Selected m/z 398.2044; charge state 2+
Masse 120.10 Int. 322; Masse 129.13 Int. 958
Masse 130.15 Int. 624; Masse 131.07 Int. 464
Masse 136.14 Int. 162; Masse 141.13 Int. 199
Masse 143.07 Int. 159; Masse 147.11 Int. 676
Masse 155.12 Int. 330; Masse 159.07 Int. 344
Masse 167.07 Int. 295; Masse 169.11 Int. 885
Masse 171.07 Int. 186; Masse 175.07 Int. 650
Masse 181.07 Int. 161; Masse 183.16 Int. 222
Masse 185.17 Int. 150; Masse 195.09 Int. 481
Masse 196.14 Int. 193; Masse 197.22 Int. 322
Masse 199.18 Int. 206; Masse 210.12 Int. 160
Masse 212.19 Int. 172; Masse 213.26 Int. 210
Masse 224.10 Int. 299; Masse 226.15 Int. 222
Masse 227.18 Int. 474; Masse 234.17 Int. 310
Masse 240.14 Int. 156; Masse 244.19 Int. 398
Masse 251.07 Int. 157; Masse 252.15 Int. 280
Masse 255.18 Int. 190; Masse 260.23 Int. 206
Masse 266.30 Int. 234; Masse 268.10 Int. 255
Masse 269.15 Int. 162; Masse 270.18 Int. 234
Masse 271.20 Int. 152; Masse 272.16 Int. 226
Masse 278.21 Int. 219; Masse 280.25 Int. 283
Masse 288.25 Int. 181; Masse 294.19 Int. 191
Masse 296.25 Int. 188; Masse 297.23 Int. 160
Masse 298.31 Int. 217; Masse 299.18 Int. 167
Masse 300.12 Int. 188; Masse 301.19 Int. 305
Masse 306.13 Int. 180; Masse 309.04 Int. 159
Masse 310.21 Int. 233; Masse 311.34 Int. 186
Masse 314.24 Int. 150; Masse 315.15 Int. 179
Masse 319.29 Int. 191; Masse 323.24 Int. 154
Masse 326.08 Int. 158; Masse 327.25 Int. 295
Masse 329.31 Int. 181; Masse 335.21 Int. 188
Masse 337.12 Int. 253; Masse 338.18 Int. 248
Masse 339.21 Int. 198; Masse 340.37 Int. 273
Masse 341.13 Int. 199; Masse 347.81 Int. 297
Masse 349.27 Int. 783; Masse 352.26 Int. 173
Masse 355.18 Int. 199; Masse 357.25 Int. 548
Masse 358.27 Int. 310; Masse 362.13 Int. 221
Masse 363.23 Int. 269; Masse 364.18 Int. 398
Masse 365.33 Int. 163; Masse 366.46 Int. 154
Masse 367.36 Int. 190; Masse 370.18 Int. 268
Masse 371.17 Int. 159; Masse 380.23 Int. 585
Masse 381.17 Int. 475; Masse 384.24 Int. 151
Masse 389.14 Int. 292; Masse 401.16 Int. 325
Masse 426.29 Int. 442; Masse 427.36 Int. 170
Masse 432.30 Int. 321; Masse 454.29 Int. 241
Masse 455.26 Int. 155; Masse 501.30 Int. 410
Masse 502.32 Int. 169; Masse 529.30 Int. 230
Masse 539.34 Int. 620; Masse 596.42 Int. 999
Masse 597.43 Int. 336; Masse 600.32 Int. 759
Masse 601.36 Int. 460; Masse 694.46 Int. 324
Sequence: TGLS(+79.97)PLK
Estimated confidence: 75%
Fragment ions:
m/z 147.11: y(1)
m/z 260.23: y(2)
m/z 357.25: y(3)
m/z 694.46: y(6)
m/z 159.07: b(2)
m/z 272.16: b(3)
m/z 129.13: y(1)-H2O
m/z 426.29: y(4)-H3PO4
m/z 539.34: y(5)-H3PO4
m/z 596.42: y(6)-H3PO4
m/z 141.13: b(2)-H2O
m/z 244.19: a(3)
m/z 349.27: precursor-H3PO4 2+
m/z 389.14: precursor-H2O 2+
m/z 427.36: y(4)-H3PO4 iso1
m/z 597.43: y(6)-H3PO4 iso1

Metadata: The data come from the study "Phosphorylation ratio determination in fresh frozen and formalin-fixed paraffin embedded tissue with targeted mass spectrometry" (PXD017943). The sample analysed here came from Homo sapiens. Experimental condition: material: fresh frozen brain tissue; clinical group: normal brain. Note that the instrument was Orbitrap Fusion Lumos. Expect fragment mass errors of up to 0.5 m/z.